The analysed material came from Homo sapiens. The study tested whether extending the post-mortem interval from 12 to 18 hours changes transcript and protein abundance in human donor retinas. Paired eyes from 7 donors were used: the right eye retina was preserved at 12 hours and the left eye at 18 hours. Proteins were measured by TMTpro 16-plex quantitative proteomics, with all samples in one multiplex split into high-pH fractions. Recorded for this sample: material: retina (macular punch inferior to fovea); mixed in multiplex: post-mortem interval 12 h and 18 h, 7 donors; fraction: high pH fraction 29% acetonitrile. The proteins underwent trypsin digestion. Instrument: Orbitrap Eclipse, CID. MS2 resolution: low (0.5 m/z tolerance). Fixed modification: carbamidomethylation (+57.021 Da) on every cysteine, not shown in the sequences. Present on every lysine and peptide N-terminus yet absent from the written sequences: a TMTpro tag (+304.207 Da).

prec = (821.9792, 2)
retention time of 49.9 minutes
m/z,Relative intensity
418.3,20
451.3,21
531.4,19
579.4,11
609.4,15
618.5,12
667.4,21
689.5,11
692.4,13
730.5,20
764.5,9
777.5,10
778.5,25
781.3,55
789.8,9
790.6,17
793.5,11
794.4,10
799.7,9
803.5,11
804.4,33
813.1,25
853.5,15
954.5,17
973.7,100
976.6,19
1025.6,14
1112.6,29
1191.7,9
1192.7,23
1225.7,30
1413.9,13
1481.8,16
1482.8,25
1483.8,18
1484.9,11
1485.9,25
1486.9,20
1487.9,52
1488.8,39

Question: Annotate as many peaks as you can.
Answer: 451.3 [y1 +K], 667.4 [y3 +SE], 853.5 [y5 +GE], 954.5 [y6 +T], 1025.6 [y7 +A], 1112.6 [y8 +S], 1225.7 [y9 +L], 418.3 [b1 +L], 531.4 [b2 +L], 618.5 [b3 +S], 689.5 [b4 +A], 790.6 [b5 +T], 976.6 [b7 +GE], 1192.7 [b9 +SE], 778.5 [y4-H2O], 813.1 [p-H2O++]

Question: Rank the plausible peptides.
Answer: LLSATGESEK
Posterior probability: 99%

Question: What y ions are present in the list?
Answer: y1, y3, y5, y6, y7, y8 and y9.

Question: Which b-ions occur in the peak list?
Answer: b1, b2, b3, b4, b5, b7 and b9.

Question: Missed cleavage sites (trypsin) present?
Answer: None.